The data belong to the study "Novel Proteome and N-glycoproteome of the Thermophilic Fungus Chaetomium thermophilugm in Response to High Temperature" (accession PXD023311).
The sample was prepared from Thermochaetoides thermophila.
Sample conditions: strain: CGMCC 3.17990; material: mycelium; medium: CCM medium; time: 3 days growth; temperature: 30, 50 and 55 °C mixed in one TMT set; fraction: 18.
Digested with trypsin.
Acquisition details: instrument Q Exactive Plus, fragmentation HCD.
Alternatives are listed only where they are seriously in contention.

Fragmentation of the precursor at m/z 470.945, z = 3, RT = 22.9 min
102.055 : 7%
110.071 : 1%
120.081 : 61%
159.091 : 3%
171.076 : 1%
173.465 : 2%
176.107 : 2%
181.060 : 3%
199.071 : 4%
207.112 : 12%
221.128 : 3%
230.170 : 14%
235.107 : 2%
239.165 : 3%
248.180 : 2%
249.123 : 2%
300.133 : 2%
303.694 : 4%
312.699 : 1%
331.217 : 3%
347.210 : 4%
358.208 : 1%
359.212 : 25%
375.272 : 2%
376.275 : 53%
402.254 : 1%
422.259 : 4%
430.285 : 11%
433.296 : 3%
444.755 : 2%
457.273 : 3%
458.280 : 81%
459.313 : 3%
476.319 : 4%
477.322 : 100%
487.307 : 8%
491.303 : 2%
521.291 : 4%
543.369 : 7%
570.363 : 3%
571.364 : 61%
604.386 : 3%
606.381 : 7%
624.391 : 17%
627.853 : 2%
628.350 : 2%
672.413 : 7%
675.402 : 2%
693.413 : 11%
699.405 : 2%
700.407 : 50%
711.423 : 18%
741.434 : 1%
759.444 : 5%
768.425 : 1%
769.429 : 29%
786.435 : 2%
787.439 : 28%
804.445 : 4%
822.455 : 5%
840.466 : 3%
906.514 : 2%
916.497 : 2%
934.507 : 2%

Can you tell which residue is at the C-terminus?
K, lysine.

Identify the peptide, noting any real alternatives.
[TMT6plex]-EVIESFTK[TMT6plex], probability 0.99

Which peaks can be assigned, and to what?
y1 at 376.275 | y2 at 477.322 | y2++ at 239.165 | y3 at 624.391 | y3++ at 312.699 | y4 at 711.423 | y5 at 840.466 | b1 at 359.212 | b2 at 458.280 | b3 at 571.364 | b4 at 700.407 | b5 at 787.439 | b6 at 934.507 | y2-H2O at 459.313 | y3-H2O at 606.381 | y3-H2O++ at 303.694 | y4-H2O at 693.413 | y4-H2O++ at 347.210 | y5-H2O at 822.455 | b5-H2O at 769.429 | b6-H2O at 916.497 | a1 at 331.217 | a2 at 430.285 | a3 at 543.369 | a4 at 672.413 | a5 at 759.444 | a6 at 906.514 | int SF-CO at 207.112 | int FT-CO at 221.128 | int SF at 235.107 | int FT at 249.123 | imm E at 102.055 | imm F at 120.081 | whole tag at 230.170

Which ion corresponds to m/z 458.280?
The peak at m/z 458.280 belongs to b2, i.e. the first 2 residues (EV), charge 1+.

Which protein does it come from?
ATP synthase subunit alpha (CTHT_0073120, G0SHR7, Chaetomium thermophilum), residues 540 to 547.

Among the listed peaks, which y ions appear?
y1, y2, y3, y4 and y5.